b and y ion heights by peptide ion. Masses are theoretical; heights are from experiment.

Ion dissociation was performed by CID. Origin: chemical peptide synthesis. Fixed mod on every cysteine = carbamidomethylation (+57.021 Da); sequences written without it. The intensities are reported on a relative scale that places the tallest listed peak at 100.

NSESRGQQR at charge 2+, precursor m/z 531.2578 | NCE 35
175.119/14 y1
202.082/6 b2
303.178/8 y2
316.143/5 b6^2+
322.683/3 y5^2+
331.125/8 b3
366.199/100 y6^2+
380.173/3 b7^2+
418.157/16 b4
430.720/14 y7^2+
431.236/35 y3
444.202/20 b8^2+
474.236/24 y8^2+
488.258/42 y4
574.258/8 b5
631.279/20 b6
644.359/3 y5
731.391/5 y6
759.338/6 b7
860.433/5 y7
887.397/20 b8
947.465/1 y8

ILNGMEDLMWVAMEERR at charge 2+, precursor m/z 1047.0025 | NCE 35
331.220/9 y2
341.218/1 b3
398.240/2 b4
460.263/9 y3
529.280/4 b5
589.305/2 y4
604.289/1 y9^2+
658.323/2 b6
660.831/100 y10^2+
720.346/3 y5
773.350/12 b7
782.866/3 y12^2+
791.383/9 y6
848.386/4 y13^2+
876.897/49 y14^2+
886.434/4 b8
890.451/8 y7
933.918/5 y15^2+
959.947/2 b16^2+
990.460/7 y16^2+
1017.474/12 b9
1076.531/6 y8
1203.554/2 b10
1207.571/3 y9
1302.622/3 b11
1320.655/11 y10
1373.659/3 b12
1435.682/3 y11
1504.700/2 b13
1564.725/1 y12
1633.742/1 b14
1695.765/1 y13
1752.787/1 y14
1762.785/1 b15
1918.886/1 b16

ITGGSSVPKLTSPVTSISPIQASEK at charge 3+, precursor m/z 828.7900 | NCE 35
272.160/1 b3
276.155/1 y2
329.182/1 b4
338.187/1 y6^2+
363.187/2 y3
386.714/1 y7^2+
414.235/1 b9^2+
416.214/1 b5
430.230/1 y8^2+
434.225/2 y4
470.777/1 b10^2+
503.246/1 b6
521.301/1 b11^2+
530.288/1 y10^2+
562.283/2 y5
564.817/1 b12^2+
580.812/4 y11^2+
602.314/11 b7
613.343/1 b13^2+
662.877/5 b14^2+
675.367/1 y6
678.872/9 y13^2+
699.367/1 b8
713.401/7 b15^2+
722.388/3 y14^2+
756.917/12 b16^2+
772.420/36 y7
813.459/26 b17^2+
856.975/13 b18^2+
859.452/100 y8
893.501/2 y17^2+
905.501/1 b19^2+
940.546/1 b10
942.028/18 y18^2+
962.044/2 b20^2+
972.536/13 y9
991.562/3 y19^2+
1026.073/3 b21^2+
1035.078/2 y20^2+
1041.594/3 b11
1059.568/11 y10
1061.591/5 b22^2+
1078.594/1 y21^2+
1105.107/1 b23^2+
1107.105/1 y22^2+
1128.626/6 b12
1135.616/17 y23^2+
1160.616/11 y11
1169.629/2 b24^2+
1186.139/3 y24^2+
1225.679/1 b13
1259.684/1 y12
1324.747/4 b14
1356.737/1 y13
1425.795/1 b15
1443.769/1 y14
1512.827/1 b16
1544.817/1 y15
1625.911/1 b17
1712.943/1 b18

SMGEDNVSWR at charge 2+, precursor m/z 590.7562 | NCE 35
175.119/16 y1
219.080/16 b2
276.101/11 b3
331.174/9 y5^2+
361.198/21 y2
388.688/10 y6^2+
405.144/16 b4
448.230/69 y3
453.209/4 y7^2+
481.720/29 y8^2+
520.171/20 b5
547.240/48 y9^2+
547.299/48 y4
634.214/10 b6
661.342/21 y5
733.282/32 b7
776.369/36 y6
820.314/22 b8
905.411/13 y7
962.433/100 y8
1006.393/18 b9
1093.473/1 y9

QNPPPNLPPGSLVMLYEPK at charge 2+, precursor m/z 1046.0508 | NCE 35
340.162/1 b3
373.208/1 y3
437.214/1 b4
534.267/1 b5
536.271/1 y4
540.294/1 y9^2+
617.331/1 y11^2+
648.310/1 b6
649.356/1 y5
665.857/1 y12^2+
761.394/1 b7
779.421/1 y14^2+
780.396/1 y6
827.947/1 y15^2+
858.447/1 b8
879.464/1 y7
925.000/100 y17^2+
955.500/1 b9
982.021/3 y18^2+
992.549/2 y8
1012.521/1 b10
1079.581/1 y9
1099.553/1 b11
1136.602/1 y10
1212.637/1 b12
1233.655/1 y11
1311.706/1 b13
1330.708/14 y12
1442.746/1 b14
1443.792/1 y13
1555.830/1 b15
1557.834/1 y14
1654.887/1 y15
1718.893/1 b16
1751.940/1 y16
1847.936/1 b17
1848.993/1 y17
1944.989/1 b18
1963.036/1 y18

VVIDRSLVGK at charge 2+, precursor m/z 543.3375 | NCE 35
199.144/20 b2
204.134/32 y2
292.182/1 b5^2+
303.203/17 y3
312.228/2 b3
330.214/5 y6^2+
387.727/2 y7^2+
392.240/1 b7^2+
416.287/3 y4
427.255/15 b4
441.774/1 b8^2+
444.269/46 y8^2+
470.285/1 b9^2+
493.803/30 y9^2+
503.319/5 y5
583.356/5 b5
659.420/42 y6
670.388/4 b6
774.447/24 y7
783.472/39 b7
882.541/100 b8
887.531/83 y8
939.562/28 b9
986.599/3 y9

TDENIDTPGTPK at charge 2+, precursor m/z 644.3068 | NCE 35
217.082/6 b2
244.166/22 y2
345.213/5 y3
346.124/7 b3
358.185/1 y7^2+
402.235/1 y4
460.167/10 b4
471.748/1 y9^2+
499.287/62 y5
536.269/11 y10^2+
573.251/46 b5
593.783/1 y11^2+
600.335/22 y6
688.278/12 b6
715.362/100 y7
789.326/27 b7
828.446/18 y8
886.379/1 b8
942.489/16 y9
943.400/12 b9
1044.448/26 b10
1071.532/9 y10
1141.501/1 b11
1186.559/1 y11

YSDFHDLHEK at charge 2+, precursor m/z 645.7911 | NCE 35
251.103/13 b2
276.155/20 y2
321.166/1 y5^2+
325.632/2 b5^2+
366.130/40 b3
383.146/2 b6^2+
389.696/22 y6^2+
413.214/35 y3
439.688/1 b7^2+
463.230/65 y7^2+
508.217/29 b8^2+
513.198/15 b4
526.298/75 y4
564.259/100 y9^2+
572.738/60 b9^2+
641.325/1 y5
650.257/16 b5
765.284/66 b6
778.384/99 y6
878.368/33 b7
925.453/48 y7
1015.427/45 b8
1040.480/28 y8
1127.512/11 y9
1144.469/37 b9

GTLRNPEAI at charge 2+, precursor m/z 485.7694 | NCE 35
132.102/1 y1
159.076/1 b2
203.139/16 y2
272.160/1 b3
320.182/1 b6^2+
332.182/1 y3
384.704/8 b7^2+
406.735/8 y7^2+
420.222/100 b8^2+
428.262/5 b4
429.234/11 y4
457.259/1 y8^2+
542.305/9 b5
543.277/5 y5
639.357/1 b6
699.378/3 y6
768.400/34 b7
812.462/2 y7
839.437/23 b8

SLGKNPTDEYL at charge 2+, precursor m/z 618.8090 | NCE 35
201.123/10 b2
258.145/2 b3
295.165/29 y2
299.171/2 b6^2+
386.240/7 b4
407.209/4 b8^2+
424.208/3 y3
471.730/10 b9^2+
490.240/2 y8^2+
500.283/25 b5
518.751/18 y9^2+
539.235/36 y4
553.262/100 b10^2+
575.293/16 y10^2+
597.336/23 b6
640.282/3 y5
698.383/12 b7
737.335/27 y6
813.410/15 b8
851.378/16 y7
942.453/61 b9
979.473/3 y8
1036.495/54 y9
1105.516/11 b10

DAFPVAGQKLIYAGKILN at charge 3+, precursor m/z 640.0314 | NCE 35
187.071/1 b2
244.166/1 y4^2+
246.145/1 y2
308.195/1 y6^2+
334.140/10 b3
359.229/1 y3
389.727/8 y7^2+
431.193/1 b4
446.269/3 y8^2+
457.740/2 b9^2+
487.324/2 y4
502.811/2 y9^2+
514.282/21 b10^2+
530.261/2 b5
544.345/32 y5
566.858/1 y10^2+
570.824/34 b11^2+
601.298/9 b6
615.382/15 y6
630.887/4 y11^2+
652.356/15 b12^2+
658.320/1 b7
659.398/8 y12^2+
687.874/28 b13^2+
694.917/4 y13^2+
716.385/4 b14^2+
744.451/3 y14^2+
778.446/38 y7
780.433/6 b15^2+
786.378/2 b8
792.977/100 y15^2+
836.975/21 b16^2+
866.511/10 y16^2+
891.530/7 y8
893.517/100 b17^2+
902.030/1 y17^2+
914.473/3 b9
1004.614/1 y9
1027.557/6 b10
1140.641/7 b11
1303.704/1 b12
1317.789/1 y12
1374.742/1 b13
1431.763/1 b14
1672.942/1 b16

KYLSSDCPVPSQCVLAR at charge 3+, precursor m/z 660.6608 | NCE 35
246.156/1 y2
290.160/1 b5^2+
292.166/1 b2
309.673/1 y5^2+
347.674/1 b6^2+
359.240/2 y3
373.703/1 y6^2+
405.250/2 b3
417.219/1 y7^2+
427.689/1 b7^2+
458.309/2 y4
465.745/76 y8^2+
476.216/7 b8^2+
492.282/1 b4
515.279/1 y9^2+
525.750/32 b9^2+
563.805/4 y10^2+
574.276/2 b10^2+
579.314/1 b5
617.792/1 b11^2+
618.339/5 y5
643.821/2 y11^2+
681.822/1 b12^2+
694.341/2 b6
744.850/1 y13^2+
746.398/2 y6
761.837/2 b13^2+
788.366/1 y14^2+
833.430/3 y7
844.908/1 y15^2+
854.371/15 b7
867.913/2 b15^2+
903.432/2 b16^2+
926.440/1 y16^2+
930.483/100 y8
951.424/1 b8
1029.551/1 y9
1050.492/30 b9
1126.604/1 y10
1234.577/1 b11
1362.636/1 b12
1401.661/1 y12